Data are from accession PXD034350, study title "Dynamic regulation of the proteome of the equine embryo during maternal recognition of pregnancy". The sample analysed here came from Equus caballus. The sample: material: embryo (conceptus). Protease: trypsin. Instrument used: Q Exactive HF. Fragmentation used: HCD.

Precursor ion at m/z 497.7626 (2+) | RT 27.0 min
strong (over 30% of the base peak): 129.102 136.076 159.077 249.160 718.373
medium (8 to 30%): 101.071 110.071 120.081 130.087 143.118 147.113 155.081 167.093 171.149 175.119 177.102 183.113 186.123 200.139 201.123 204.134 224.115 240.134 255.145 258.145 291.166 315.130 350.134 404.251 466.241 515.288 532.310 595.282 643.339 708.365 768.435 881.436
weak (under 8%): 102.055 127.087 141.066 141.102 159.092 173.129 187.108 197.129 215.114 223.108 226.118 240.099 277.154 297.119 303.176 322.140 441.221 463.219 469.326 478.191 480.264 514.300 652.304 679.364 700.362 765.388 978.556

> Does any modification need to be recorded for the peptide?
Modified: yes (carbamidomethylation on E3).

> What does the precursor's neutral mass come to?
That works out to 993.511 Da: (m/z − 1.00728) × 2.

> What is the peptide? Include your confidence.
LYE(cam)QLSGK
Conf.: 90%

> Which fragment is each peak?
101.071 = imm. Q | 129.102 = y1-H2O | 130.087 = y1-NH3 | 136.076 = imm. Y | 147.113 = y1 | 173.129 = internal LS-CO | 183.113 = internal LS-H2O | 186.123 = y2-H2O | 187.108 = y2-NH3 | 201.123 = internal LS | 204.134 = y2 | 249.160 = a2 | 258.145 = y5-NH3^2 | 277.154 = b2 | 291.166 = y3 | 297.119 = internal E(cam)Q-H2O | 315.130 = internal E(cam)Q | 322.140 = internal YE(cam)-CO | 350.134 = internal YE(cam) | 404.251 = y4 | 441.221 = y7^2 | 463.219 = b3 | 478.191 = internal YE(cam)Q | 514.300 = y5-H2O | 532.310 = y5 | 700.362 = y6-H2O | 718.373 = y6 | 881.436 = y7

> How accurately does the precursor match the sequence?
Against the calculated m/z of 497.7638, the error is -2.5 ppm.

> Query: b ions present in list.
b2 and b3.